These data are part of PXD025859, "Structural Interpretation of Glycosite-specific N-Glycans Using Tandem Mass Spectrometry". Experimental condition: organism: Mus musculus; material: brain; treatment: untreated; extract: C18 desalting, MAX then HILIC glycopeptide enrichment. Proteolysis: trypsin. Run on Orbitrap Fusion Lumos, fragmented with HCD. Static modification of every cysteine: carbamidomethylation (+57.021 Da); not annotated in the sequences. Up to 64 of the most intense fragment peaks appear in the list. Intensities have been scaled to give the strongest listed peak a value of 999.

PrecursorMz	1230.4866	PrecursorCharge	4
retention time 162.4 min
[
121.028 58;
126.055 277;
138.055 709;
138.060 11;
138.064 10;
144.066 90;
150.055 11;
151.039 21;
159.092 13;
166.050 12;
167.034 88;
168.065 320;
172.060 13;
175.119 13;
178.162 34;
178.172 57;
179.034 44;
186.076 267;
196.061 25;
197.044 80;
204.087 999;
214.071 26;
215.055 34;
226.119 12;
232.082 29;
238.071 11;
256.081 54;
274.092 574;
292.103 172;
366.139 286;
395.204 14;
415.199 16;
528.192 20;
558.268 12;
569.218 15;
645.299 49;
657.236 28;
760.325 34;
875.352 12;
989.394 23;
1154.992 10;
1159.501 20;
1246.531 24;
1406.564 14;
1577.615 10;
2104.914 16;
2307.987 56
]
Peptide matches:
  LDWLGN(+2814.01)CSGLNDDSYGYR, fairly high, 90%
Modifications: an N-glycan of composition HexNAc7Hex5NeuAc2 on N6; Molecular formula: C198H304N34O108S; Monoisotopic mass: 4917.9062 Da; Mass error: +2.3 ppm; Measured neutral mass: 4917.917 Da; Order not fixed by the main ion series: L1-W3, G5-N6, G9-L10, G16-Y17
Ion assignments: 138.055: oxonium HexNAc fragment, 144.066: oxonium HexNAc fragment, 159.092: W immonium, 168.065: oxonium HexNAc-2H2O, 175.119: y1, 186.076: oxonium HexNAc-H2O, 204.087: oxonium HexNAc, 274.092: oxonium NeuAc-H2O, 292.103: oxonium NeuAc, 366.139: oxonium HexHexNAc, 395.204: y3, 415.199: b3, 528.192: oxonium Hex2HexNAc, 558.268: y4, 645.299: y5, 657.236: oxonium HexHexNAcNeuAc, 760.325: y6, 875.352: y7, 989.394: y8, 1159.501: y10, 1246.531: y11, 1406.564: y12, 1577.615: y14, 2104.914: Y0, 2307.987: Y1